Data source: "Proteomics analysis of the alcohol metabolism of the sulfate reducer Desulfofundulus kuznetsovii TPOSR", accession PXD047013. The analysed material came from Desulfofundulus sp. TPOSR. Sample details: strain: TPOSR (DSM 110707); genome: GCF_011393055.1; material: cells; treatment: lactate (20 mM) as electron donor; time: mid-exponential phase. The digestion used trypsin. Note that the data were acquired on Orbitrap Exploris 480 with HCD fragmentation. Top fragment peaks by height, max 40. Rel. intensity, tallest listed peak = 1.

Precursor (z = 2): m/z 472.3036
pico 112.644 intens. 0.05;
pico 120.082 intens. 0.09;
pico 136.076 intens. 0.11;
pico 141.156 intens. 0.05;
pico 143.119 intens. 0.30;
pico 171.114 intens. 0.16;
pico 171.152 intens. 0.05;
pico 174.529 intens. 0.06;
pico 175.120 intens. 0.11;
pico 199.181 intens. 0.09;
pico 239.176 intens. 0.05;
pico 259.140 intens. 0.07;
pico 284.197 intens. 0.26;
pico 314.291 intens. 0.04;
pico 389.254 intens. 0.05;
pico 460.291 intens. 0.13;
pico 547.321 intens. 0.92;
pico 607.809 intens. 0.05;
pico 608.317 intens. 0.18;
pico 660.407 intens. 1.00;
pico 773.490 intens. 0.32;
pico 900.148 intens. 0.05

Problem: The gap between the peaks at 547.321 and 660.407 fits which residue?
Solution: Between the peaks lies a gap of 113.086, matching leucine or isoleucine (L/I), for which the residue mass is 113.084.

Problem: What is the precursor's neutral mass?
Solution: By the relation M = (m/z − 1.00728) × 2, M is 942.593 Da.

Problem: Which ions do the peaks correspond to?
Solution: a2 (143.119); b2 (171.114); y1 (175.120); y2-NH3 (259.140); b3 (284.197); y3 (389.254); y4 (460.291); y5 (547.321); y6 (660.407); y7 (773.490)

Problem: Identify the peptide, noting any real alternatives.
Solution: GLILSALTR (confident)